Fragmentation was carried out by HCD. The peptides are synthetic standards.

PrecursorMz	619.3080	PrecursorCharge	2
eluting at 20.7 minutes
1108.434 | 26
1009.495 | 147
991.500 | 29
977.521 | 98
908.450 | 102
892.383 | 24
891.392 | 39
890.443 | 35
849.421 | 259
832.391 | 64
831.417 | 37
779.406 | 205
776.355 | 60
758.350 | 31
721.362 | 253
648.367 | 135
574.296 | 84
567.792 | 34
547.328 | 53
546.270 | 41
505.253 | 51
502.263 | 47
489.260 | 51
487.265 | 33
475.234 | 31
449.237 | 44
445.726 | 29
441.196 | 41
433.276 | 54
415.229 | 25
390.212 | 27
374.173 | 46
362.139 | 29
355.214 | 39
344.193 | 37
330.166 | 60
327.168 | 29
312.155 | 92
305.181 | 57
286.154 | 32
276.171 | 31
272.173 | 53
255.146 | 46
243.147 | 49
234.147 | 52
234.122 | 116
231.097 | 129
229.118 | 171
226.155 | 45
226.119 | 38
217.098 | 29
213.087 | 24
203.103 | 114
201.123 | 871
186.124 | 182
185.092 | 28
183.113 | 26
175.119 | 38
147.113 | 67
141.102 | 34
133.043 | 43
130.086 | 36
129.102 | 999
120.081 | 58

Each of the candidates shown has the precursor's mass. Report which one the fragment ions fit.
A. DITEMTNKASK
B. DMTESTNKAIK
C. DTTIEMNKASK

A, that is, DITEMTNKASK. Counting the matched b and y ions gives 11 for A, 1 for B and 5 for C.

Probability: 99%
Labelled peaks: y1-H2O+ = 129.102, a2+ = 201.123, y7+ = 779.406, b2+ = 229.118, y9+ = 1009.495, y6+ = 648.367, y8+ = 908.450, b3-H2O+ = 312.155, y1+ = 147.113, b3+ = 330.166, y3+ = 305.181, y4+ = 433.276, y2+ = 234.147, y9++ = 505.253, b4-H2O+ = 441.196, internal-TNK = 344.193, y1-NH3+ = 130.086, y8-H2O+ = 890.443, internal-MTNK = 475.234, y8-H2O++ = 445.726, internal-TEM = 362.139, internal-TNKA = 415.229